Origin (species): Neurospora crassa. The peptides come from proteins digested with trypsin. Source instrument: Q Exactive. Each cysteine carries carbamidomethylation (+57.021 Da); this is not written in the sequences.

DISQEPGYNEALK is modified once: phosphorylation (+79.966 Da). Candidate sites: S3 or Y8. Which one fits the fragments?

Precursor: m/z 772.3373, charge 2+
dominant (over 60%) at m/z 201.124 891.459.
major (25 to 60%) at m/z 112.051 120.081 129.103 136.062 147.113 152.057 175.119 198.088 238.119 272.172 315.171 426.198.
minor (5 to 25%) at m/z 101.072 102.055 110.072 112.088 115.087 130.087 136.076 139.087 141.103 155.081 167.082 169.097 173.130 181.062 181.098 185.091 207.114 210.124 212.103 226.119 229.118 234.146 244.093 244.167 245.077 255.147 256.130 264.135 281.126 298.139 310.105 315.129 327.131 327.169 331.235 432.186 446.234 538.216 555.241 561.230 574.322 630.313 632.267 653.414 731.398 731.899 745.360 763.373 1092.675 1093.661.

The site is S3, that is, DIS[Phospho]QEPGYNEALK. Judged by y8^2 at 446.234 and y8 at 891.459, the fit is to S3 and not to Y8.

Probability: 99%
Assigned peaks: [(101.072, "imm(Q)"), (102.055, "imm(E)"), (129.103, "y1-H2O"), (130.087, "y1-NH3"), (136.076, "imm(Y)"), (147.113, "y1"), (201.124, "a2"), (229.118, "b2"), (298.139, "b3-H3PO4"), (315.129, "int(NEA)"), (331.235, "y3"), (426.198, "b4-H3PO4"), (432.186, "int(PGYN)"), (446.234, "y8^2"), (555.241, "b5-H3PO4"), (561.230, "int(PGYNE)"), (574.322, "y5"), (632.267, "int(PGYNEA)"), (891.459, "y8")]